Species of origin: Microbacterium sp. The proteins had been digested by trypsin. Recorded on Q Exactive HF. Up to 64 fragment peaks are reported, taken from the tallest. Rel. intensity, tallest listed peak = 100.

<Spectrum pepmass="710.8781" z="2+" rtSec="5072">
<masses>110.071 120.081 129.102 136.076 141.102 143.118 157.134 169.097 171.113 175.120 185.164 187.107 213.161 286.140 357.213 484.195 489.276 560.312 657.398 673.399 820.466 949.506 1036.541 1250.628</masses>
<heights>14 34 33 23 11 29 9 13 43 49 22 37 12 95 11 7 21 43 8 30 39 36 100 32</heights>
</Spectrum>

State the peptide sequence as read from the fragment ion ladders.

The 2+ precursor at m/z 710.8781 corresponds to a neutral mass of 1419.742 Da.

The y ladder begins at 19.018 (water plus a proton) and is read from the C-terminus:
y1 175.120: +156.102 = R
y(n) 489.276: +314.156 = a gap, perhaps K + W, or Q + W
y(n) 560.312: +71.036 = A
y(n) 673.399: +113.087 = L/I
y(n) 820.466: +147.067 = F
y(n) 949.506: +129.040 = E
y(n) 1036.541: +87.035 = S
y(n) 1250.628: +214.087 = a gap, perhaps D + V
What is left from the last y ion to MH+: 170.12 = a gap, perhaps A + V, or G + L/I

Beginning at a proton (1.007), read the b ions from the N-terminus:
b2 171.113: +170.106 = a gap, perhaps A + V, or G + L/I
b3 286.140: +115.027 = D

Across the two ladders, b 286.140 to the complement of y 1036.541: 99.08 = V

Result: [gap 170.106]DVSEFLA[gap 314.156]R, incomplete where a mass is shown. L stands for leucine or isoleucine, which have the same mass.

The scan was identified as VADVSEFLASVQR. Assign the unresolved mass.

170.106: VA, 170.106 by calculation
314.156: SVQ, 314.159 by calculation
Peptide mass: 1419.736 Da (calculated).

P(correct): 99%
Peak assignments: y1 175.120 | y4 489.276 | y5 560.312 | y6 673.399 | y7 820.466 | y8 949.506 | y9 1036.541 | y11 1250.628 | b2 171.113 | b3 286.140 | a2 143.118 | int(VS-H2O) 169.097 | int(VS) 187.107 | F immonium 120.081